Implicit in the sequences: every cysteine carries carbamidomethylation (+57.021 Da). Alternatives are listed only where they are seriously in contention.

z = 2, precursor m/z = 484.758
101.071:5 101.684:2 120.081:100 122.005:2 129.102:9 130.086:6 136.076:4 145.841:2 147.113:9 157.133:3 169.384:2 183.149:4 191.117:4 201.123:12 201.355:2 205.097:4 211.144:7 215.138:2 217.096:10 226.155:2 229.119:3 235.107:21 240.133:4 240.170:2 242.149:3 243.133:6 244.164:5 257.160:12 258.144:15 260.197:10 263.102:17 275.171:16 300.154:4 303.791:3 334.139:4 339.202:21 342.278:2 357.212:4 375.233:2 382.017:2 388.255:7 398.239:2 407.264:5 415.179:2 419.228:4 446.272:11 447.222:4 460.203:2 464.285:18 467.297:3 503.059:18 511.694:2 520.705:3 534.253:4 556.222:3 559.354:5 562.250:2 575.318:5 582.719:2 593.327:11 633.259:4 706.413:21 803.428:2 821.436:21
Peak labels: [(147.11, "y1"), (260.20, "y2"), (407.26, "y3"), (464.29, "y4"), (593.33, "y5"), (706.41, "y6"), (821.44, "y7"), (263.10, "b2"), (562.25, "b5"), (129.10, "y1-H2O"), (130.09, "y1-NH3"), (575.32, "y5-H2O"), (803.43, "y7-H2O"), (235.11, "a2"), (534.25, "a5"), (201.12, "internal DL-CO"), (205.10, "internal GF"), (215.14, "internal LE-CO"), (229.12, "internal DL"), (243.13, "internal LE"), (300.15, "internal LEG"), (334.14, "internal EGF"), (415.18, "internal DLEG"), (447.22, "internal LEGF"), (120.08, "imm. F")]
Assignment: FDLEGFLK
Assignment confidence: 99%
Next best: -
PTMs: none
Backbone bonds with an ion: 7 of 7
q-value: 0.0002
From protein: Uncharacterized protein LOC116303878 (LOC116303878, A0A6P8IR15)
Position in protein: 93-100
Observed mass: 967.501 Da
Order not fixed by the main ion series: none

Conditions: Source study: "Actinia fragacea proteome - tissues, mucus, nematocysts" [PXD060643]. Sample from Actinia fragacea. Conditions of this sample: extract: SDT buffer protein extract, trypsin digest. Enzymatic digestion was performed using trypsin. Mass spectrometer: Q Exactive HF.